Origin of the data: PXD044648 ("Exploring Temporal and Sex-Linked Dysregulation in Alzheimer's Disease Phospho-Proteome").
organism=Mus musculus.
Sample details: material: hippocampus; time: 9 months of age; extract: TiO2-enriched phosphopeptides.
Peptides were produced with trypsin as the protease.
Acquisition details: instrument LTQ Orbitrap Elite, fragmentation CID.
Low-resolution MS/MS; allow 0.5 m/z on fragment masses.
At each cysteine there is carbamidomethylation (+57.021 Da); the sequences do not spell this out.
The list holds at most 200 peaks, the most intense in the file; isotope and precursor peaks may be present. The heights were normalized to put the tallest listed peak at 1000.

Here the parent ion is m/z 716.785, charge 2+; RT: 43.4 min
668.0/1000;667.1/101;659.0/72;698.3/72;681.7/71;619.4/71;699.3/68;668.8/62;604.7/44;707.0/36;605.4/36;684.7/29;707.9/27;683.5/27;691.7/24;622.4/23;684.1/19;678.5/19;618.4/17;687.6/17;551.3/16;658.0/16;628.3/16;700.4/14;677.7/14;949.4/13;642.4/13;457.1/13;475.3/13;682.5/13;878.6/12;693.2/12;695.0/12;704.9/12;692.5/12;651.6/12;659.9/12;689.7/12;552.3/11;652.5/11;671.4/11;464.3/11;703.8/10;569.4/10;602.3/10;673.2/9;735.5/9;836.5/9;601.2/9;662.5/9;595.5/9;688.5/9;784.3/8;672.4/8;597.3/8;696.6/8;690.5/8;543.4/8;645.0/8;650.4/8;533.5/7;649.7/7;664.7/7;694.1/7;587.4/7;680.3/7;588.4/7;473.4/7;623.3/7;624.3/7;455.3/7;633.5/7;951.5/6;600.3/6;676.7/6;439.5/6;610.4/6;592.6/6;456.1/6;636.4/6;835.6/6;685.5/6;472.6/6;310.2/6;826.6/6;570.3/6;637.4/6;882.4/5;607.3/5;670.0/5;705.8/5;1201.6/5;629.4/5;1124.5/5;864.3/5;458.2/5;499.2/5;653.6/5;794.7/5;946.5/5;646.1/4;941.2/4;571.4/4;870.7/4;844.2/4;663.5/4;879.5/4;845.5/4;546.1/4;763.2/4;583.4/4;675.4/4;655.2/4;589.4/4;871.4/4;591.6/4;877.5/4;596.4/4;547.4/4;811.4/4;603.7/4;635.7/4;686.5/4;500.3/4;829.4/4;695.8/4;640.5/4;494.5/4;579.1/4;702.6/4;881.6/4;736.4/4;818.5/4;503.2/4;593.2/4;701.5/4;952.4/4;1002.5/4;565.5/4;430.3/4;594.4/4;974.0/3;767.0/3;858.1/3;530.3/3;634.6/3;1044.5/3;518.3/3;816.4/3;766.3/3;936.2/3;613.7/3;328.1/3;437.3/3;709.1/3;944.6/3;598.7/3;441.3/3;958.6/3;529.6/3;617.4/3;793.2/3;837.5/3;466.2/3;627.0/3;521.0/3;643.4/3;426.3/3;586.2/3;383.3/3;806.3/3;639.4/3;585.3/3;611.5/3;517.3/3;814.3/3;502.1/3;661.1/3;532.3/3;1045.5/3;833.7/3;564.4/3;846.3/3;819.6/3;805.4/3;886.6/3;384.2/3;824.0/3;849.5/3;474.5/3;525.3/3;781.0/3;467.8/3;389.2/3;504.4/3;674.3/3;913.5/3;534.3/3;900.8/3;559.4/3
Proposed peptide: GS[Phospho]PCDTLASSTEK 90%
Modified residues: phosphorylation on S2
Formula: C53H90N15O27PS
Calculated monoisotopic mass: 1431.5589 Da
Organism: Mus musculus
Measured neutral mass: 1431.555 Da
Order taken from the database: G1-S2, P3-T6, A8-K13
Labelled peaks:
622.4 y6
604.7 y11²⁺
698.3 b6
605.4 y6-NH3
668.0 prec-H3PO4²⁺
623.3 y6 iso1